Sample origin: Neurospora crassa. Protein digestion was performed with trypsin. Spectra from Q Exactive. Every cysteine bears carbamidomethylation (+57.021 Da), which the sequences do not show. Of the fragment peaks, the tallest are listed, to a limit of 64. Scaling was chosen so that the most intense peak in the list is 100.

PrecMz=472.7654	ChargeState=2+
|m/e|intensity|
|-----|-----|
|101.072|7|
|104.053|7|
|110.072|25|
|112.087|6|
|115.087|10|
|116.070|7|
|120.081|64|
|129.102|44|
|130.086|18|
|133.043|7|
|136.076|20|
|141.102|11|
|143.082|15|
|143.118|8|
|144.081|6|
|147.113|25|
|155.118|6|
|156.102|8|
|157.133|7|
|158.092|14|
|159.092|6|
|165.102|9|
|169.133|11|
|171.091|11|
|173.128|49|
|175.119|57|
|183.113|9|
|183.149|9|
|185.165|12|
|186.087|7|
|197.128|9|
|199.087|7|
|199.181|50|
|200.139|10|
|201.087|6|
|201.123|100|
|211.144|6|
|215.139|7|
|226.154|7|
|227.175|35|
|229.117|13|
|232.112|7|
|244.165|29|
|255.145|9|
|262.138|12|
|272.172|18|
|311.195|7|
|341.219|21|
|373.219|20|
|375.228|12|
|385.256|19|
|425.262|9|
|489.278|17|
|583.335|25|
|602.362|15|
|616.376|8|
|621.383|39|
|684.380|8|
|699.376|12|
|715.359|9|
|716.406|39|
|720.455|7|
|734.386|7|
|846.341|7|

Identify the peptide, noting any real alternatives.
* DINLNSLR - strong, 90%

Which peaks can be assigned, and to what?
201.123 → a2
175.119 → y1
716.406 → y6
341.219 → internal INL
489.278 → y4
602.362 → y5
158.092 → y1-NH3
229.117 → b2
699.376 → y6-NH3
112.087 → immonium R-NH3

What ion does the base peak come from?
Assignment for m/z 201.123: a2, i.e. the first 2 residues (DI), charge 1+, minus CO.

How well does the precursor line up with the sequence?
Calculated m/z 472.7616 implies an error of +8.0 ppm.

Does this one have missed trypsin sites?
None present.